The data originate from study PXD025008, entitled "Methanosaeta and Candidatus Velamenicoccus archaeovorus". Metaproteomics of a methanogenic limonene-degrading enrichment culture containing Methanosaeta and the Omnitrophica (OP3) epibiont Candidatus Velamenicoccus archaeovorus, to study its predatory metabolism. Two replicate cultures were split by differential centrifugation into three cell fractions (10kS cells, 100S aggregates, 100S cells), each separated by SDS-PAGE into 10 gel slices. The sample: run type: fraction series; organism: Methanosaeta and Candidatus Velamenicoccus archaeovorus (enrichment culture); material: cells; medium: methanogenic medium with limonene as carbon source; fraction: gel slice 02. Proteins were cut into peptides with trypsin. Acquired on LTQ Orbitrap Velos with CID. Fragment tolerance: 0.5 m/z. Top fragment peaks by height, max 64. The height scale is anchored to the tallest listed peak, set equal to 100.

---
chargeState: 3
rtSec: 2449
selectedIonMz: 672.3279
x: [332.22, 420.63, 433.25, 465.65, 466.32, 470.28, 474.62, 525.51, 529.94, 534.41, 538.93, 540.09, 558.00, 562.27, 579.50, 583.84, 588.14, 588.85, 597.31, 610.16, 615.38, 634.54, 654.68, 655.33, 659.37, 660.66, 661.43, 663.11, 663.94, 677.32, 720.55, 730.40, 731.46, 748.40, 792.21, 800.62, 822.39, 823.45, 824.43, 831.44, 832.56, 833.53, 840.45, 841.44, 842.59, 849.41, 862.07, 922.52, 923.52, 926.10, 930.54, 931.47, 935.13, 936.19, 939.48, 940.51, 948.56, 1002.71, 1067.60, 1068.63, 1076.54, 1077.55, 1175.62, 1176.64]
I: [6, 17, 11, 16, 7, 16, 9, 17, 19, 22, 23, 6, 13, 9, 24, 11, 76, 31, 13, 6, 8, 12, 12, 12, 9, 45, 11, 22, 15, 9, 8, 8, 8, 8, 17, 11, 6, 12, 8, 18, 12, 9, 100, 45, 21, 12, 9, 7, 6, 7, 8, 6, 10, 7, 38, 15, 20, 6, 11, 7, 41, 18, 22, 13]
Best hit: LGYGANTATVQVYDETGQK (confidence 99%)
Mass error: -1.2 ppm
Backbone bonds with an ion: 10 of 18
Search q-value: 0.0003
Order taken from the database: L1-N6, T7-A8, Y13-D14, G17-Q18
Assignments: 332.22 (y3), 433.25 (y4), 470.28 (y8^2), 529.94 (b11-H2O^2), 534.41 (y9^2), 538.93 (b11^2), 562.27 (y5), 579.50 (b12-H2O^2), 583.84 (y10^2), 588.14 (b12^2), 634.54 (y11^2), 659.37 (b7-H2O or y6-H2O), 677.32 (y6 or b7), 720.55 (y13^2), 730.40 (b8-H2O), 748.40 (b8), 792.21 (b15^2), 822.39 (y7-H2O), 831.44 (b9-H2O), 832.56 (b9-H2O isotope), 840.45 (y7), 849.41 (b9), 862.07 (b17-H2O^2), 922.52 (y8-NH3), 926.10 (b18-H2O^2), 930.54 (b10-H2O), 935.13 (b18^2), 939.48 (y8), 940.51 (y8 isotope), 948.56 (b10), 1067.60 (y9), 1068.63 (y9 isotope), 1076.54 (b11), 1077.55 (b11 isotope), 1175.62 (b12), 1176.64 (b12 isotope)